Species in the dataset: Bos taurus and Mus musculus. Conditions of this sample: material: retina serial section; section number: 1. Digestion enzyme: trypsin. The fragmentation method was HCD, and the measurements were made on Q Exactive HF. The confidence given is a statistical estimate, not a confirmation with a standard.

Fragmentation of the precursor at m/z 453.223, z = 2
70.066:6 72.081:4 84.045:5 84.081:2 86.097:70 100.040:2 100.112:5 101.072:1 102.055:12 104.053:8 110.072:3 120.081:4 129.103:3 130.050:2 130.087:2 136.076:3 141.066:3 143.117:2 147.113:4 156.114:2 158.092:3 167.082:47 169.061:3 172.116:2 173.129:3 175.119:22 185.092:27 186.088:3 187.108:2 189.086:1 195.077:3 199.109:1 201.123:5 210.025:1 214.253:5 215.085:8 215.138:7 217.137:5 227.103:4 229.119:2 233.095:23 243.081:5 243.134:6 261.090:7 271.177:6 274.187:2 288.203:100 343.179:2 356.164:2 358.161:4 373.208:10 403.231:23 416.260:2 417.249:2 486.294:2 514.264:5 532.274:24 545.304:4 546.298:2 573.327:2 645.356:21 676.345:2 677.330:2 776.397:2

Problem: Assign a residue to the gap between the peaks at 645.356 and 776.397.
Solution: Observed 131.041, residue mass 131.040, matched to methionine (M).

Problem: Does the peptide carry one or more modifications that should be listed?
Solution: No reportable modification.

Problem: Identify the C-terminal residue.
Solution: Arginine, i.e. R.

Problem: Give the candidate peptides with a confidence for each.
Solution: EMLEDIR (0.99)

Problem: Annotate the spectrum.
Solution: 288.203 is y_2+ | 86.097 is imm L/I | 532.274 is y_4+ | 233.095 is a_2+ | 403.231 is y_3+ | 175.119 is y_1+ | 645.356 is y_5+ | 102.055 is a_1+ | 104.053 is imm M | 261.090 is b_2+ | 215.138 is LE-CO internal | 271.177 is y_2-NH3+ | 243.134 is LE internal | 514.264 is y_4-H2O+ | 243.081 is b_2-H2O+ | 201.123 is DI-CO internal | 84.045 is imm E-H2O | 358.161 is LED internal | 158.092 is y_1-NH3+ | 229.119 is DI internal | 356.164 is b_3-H2O+ | 776.397 is y_6+

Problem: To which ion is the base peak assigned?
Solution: It is y_2+ at m/z 288.203: the last 2 residues (IR), charge 1+.

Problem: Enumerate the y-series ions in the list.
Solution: y1, y2, y3, y4, y5 and y6.

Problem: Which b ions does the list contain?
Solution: b2.

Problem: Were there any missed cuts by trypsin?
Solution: Zero missed sites.